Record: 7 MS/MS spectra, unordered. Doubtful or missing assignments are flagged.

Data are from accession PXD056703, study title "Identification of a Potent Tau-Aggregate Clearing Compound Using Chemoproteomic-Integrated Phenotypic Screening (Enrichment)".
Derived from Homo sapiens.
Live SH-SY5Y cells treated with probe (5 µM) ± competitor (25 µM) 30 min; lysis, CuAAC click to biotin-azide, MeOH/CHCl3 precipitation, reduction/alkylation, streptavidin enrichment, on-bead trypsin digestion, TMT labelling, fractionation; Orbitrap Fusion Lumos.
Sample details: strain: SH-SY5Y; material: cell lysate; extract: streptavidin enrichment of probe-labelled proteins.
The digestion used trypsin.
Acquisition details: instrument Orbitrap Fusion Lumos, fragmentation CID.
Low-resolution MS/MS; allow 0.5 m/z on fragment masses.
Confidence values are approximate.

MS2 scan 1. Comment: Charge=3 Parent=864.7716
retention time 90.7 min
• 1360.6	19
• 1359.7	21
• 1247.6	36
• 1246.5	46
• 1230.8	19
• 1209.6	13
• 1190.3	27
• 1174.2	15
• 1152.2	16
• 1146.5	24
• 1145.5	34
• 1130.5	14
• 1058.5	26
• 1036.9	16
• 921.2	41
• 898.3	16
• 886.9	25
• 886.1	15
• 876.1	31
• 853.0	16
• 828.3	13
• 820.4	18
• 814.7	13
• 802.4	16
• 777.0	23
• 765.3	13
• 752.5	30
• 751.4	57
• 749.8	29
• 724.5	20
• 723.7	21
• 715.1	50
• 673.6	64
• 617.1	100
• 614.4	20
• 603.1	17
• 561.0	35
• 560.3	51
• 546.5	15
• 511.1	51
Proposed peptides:
#1 [TMT6plex]-VVSVHPGDVLITSC[Carbamidomethyl]TYNTEDR via the M+1 peak (secure)
Intensity explained: 62%; Species: Homo sapiens
Fragment ions:
- 898.3: y7
- 1058.5: y8
- 1145.5: y9
- 1246.5: y10
- 1359.7: y11
- 921.2: y16 2+
- 614.4: b4
- 751.4: b5
- 511.1: b8 2+
- 560.3: b9 2+
- 617.1: b10 2+
- 673.6: b11 2+
- 1036.9: b17 2+
- 715.1: b12-H2O 2+
- 752.5: b5 iso1
- 1146.5: y9 iso1
- 1247.6: y10 iso1
- 1360.6: y11 iso1

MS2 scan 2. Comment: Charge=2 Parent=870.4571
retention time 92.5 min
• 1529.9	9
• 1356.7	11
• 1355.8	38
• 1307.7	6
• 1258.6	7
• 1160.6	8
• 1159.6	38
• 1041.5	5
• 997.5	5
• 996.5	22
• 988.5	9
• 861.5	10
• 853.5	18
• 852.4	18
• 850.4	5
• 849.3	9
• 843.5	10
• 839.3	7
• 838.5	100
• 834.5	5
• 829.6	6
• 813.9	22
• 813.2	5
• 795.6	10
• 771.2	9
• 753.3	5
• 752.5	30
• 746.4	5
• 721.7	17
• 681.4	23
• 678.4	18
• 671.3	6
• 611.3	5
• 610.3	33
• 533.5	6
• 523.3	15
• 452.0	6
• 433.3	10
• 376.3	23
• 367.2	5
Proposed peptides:
#1 LPSSPVYEDAASFK[TMT6plex] (secure)
Intensity explained: 60%; Species: Homo sapiens
Fragment ions:
- 376.3: y1
- 523.3: y2
- 610.3: y3
- 681.4: y4
- 752.5: y5
- 996.5: y7
- 1159.6: y8
- 1258.6: y9
- 1355.8: y10
- 678.4: y10 2+
- 721.7: y11 2+
- 1529.9: y12
- 813.9: y13 2+
- 988.5: b9
- 367.2: b4-H2O
- 1041.5: b10-H2O
- 861.5: precursor-H2O 2+
- 611.3: y3 iso1
- 753.3: y5 iso1
- 997.5: y7 iso1
- 1160.6: y8 iso1
- 1356.7: y10 iso1

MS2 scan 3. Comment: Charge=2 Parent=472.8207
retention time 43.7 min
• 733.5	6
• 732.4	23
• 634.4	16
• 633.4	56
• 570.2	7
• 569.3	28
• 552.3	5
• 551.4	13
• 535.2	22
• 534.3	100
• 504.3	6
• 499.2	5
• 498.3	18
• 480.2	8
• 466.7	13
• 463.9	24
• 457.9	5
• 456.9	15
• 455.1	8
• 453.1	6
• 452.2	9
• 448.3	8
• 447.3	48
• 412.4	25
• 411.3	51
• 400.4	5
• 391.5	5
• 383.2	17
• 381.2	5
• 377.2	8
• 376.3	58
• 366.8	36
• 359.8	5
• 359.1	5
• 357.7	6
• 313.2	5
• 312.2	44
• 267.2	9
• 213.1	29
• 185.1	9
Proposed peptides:
#1 VLVVSAK[TMT6plex] (secure)
Intensity explained: 84%; Species: Homo sapiens
Fragment ions:
- 376.3: y1
- 447.3: y2
- 534.3: y3
- 633.4: y4
- 732.4: y5
- 366.8: y5 2+
- 213.1: b2
- 312.2: b3
- 411.3: b4
- 498.3: b5
- 569.3: b6
- 357.7: y5-H2O 2+
- 480.2: b5-H2O
- 551.4: b6-H2O
- 185.1: a2
- 383.2: a4
- 463.9: precursor-H2O 2+
- 377.2: y1 iso1
- 448.3: y2 iso1
- 499.2: b5 iso1
- 535.2: y3 iso1
- 552.3: b6-H2O iso1
- 570.2: b6 iso1
- 634.4: y4 iso1
- 733.5: y5 iso1

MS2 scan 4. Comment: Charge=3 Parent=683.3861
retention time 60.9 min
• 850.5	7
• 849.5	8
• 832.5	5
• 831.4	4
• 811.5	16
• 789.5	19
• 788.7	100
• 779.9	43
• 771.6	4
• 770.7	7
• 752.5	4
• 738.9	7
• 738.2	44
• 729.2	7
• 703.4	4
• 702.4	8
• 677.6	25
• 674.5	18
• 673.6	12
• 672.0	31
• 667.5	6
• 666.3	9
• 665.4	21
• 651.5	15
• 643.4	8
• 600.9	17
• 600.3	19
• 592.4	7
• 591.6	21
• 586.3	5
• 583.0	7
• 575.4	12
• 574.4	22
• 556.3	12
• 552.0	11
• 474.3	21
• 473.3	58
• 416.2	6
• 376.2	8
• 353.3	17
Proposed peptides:
#1 K[TMT6plex]LNSPEETAFQTPK[TMT6plex] (probable)
#2 [TMT6plex]-KLNSPEETAFQTPK[TMT6plex] (outside chance)
The peaks do not settle the modification site.
Intensity explained: 52%; Species: Homo sapiens
Fragment ions, taking the likeliest candidate:
- 376.2: y1
- 473.3: y2
- 574.4: y3
- 702.4: y4
- 849.5: y5
- 789.5: y12 2+
- 600.3: b9 2+
- 738.2: b11 2+
- 788.7: b12 2+
- 831.4: y5-H2O
- 832.5: y5-NH3
- 752.5: b5-NH3
- 677.6: precursor-H2O 3+
- 474.3: y2 iso1
- 703.4: y4 iso1

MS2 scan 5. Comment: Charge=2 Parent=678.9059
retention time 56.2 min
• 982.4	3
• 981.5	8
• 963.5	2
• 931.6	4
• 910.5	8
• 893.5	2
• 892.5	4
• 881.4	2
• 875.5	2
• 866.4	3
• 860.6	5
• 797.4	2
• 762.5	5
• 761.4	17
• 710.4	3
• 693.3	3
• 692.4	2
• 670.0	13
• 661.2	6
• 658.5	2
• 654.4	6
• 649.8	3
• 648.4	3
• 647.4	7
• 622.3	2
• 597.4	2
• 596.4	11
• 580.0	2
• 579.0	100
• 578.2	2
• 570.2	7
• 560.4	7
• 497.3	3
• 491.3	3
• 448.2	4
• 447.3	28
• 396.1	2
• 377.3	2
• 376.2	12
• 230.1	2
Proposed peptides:
#1 LSPQAVNSIAK[TMT6plex] (secure)
Intensity explained: 86%; Species: Homo sapiens
Fragment ions:
- 376.2: y1
- 447.3: y2
- 560.4: y3
- 647.4: y4
- 761.4: y5
- 860.6: y6
- 931.6: y7
- 579.0: y9 2+
- 497.3: b5
- 596.4: b6
- 710.4: b7
- 797.4: b8
- 910.5: b9
- 981.5: b10
- 578.2: b6-H2O
- 692.4: b7-H2O
- 693.3: b7-NH3
- 892.5: b9-H2O
- 963.5: b10-H2O
- 670.0: precursor-H2O 2+
- 377.3: y1 iso1
- 448.2: y2 iso1
- 597.4: b6 iso1
- 648.4: y4 iso1
- 762.5: y5 iso1
- 982.4: b10 iso1

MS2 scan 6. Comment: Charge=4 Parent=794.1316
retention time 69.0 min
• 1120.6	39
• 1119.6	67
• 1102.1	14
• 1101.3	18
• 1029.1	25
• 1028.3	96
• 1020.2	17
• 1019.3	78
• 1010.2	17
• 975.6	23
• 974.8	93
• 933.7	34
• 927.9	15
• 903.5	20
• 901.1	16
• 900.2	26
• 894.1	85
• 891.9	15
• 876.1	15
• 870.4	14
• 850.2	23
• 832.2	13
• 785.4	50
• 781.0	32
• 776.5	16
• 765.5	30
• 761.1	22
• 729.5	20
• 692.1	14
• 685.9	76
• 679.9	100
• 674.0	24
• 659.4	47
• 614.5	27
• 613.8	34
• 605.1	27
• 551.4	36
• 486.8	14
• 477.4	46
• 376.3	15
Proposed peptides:
#1 [TMT6plex]-GEGDAPFSEPGTTSTQRPSS[Phospho]PETATK[TMT6plex] (uncertain)
#2 [TMT6plex]-GEGDAPFSEPGTTSTQRPSSPET[Phospho]ATK[TMT6plex] (outside chance)
#3 [TMT6plex]-GEGDAPFSEPGTTSTQRPS[Phospho]SPETATK[TMT6plex] (outside chance)
The peaks do not settle the modification site.
Fragment ions, taking the likeliest candidate:
- 376.3: y1
- 477.4: y2
- 613.8: y9 2+
- 692.1: y10 2+
- 850.2: y13 2+
- 1028.3: y17 2+
- 685.9: y17 3+
- 659.4: b5
- 903.5: b7
- 1119.6: b9
- 974.8: b17 2+
- 729.5: b13-H2O 2+
- 1101.3: b20-H3PO4 2+
- 1120.6: b9 iso1

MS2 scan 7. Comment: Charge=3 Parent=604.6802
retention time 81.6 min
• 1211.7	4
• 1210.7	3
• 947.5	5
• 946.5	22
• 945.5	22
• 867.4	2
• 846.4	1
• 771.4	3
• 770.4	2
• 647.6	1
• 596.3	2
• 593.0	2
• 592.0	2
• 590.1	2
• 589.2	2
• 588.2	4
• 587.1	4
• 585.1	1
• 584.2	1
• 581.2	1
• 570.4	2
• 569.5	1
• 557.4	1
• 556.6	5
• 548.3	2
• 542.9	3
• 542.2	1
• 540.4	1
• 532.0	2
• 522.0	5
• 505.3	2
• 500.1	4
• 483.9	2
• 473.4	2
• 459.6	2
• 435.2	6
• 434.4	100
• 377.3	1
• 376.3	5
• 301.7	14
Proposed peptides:
#1 YLHVGYIVPPAPEK[TMT6plex] (secure)
Intensity explained: 64%; Species: Homo sapiens
Fragment ions:
- 376.3: y1
- 505.3: y2
- 301.7: y3 2+
- 770.4: y5
- 434.4: y6 2+
- 945.5: b8
- 473.4: b8 2+
- 522.0: b9 2+
- 1210.7: b11
- 377.3: y1 iso1